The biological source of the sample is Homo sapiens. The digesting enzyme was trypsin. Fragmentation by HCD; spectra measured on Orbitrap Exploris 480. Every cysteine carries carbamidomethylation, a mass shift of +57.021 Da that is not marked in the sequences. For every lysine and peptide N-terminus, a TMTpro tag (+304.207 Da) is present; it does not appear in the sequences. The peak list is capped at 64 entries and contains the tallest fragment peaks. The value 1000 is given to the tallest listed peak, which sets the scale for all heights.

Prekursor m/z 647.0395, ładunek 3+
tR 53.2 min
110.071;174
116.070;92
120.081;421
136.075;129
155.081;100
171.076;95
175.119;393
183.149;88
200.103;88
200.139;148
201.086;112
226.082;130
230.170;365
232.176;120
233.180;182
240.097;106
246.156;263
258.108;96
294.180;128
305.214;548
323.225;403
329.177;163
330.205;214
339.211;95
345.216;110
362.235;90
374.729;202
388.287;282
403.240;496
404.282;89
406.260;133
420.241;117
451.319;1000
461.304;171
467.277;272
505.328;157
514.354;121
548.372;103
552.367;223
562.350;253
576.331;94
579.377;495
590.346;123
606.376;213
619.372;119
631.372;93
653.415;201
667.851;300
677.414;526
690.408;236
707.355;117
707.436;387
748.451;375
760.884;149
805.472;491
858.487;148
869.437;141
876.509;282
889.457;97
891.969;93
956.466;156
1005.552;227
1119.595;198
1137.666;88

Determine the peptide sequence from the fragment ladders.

Since the precursor at m/z 647.0395 has charge 3+, its neutral mass is 1938.097 Da.

y-ion series, C-terminus onward, starting at 19.018 (water plus a proton):
y1 451.319: +432.301 = K(+304.21)
y2 579.377: +128.058 = Q
y3 707.436: +128.059 = Q
Last y -> MH+ (whole peptide): 1231.67 = a gap that this step does not resolve

b series | from N-terminus | start H+ (1.007):
b1 406.260: +405.253 = T with the terminal +304.21
b2 505.328: +99.068 = V
b3 606.376: +101.048 = T
b4 677.414: +71.038 = A
b5 748.451: +71.037 = A
b6 805.472: +57.021 = G
b7 876.509: +71.037 = A
b8 1005.552: +129.043 = E
b9 1119.595: +114.043 = N

Given the precursor mass, the b ion at 1119.595 and the y ion at 707.436 break bonds that are 113.08 apart: L/I

The matched peptide is TVTAAGAENIQQK, calculated mass 1938.103 Da. The steps do not tell L from I, so the letters chosen there are not shown by the ladders.

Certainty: almost certain, 99%
Ions assigned: 451.32 (y1); 579.38 (y2); 707.44 (y3); 406.26 (b1); 505.33 (b2); 606.38 (b3); 677.41 (b4); 748.45 (b5); 805.47 (b6); 876.51 (b7); 1005.55 (b8); 1119.60 (b9); 562.35 (y2-NH3); 690.41 (y3-NH3); 200.10 (int AAG); 240.10 (int GAE-H2O); 258.11 (int GAE); 305.21 (tag ion)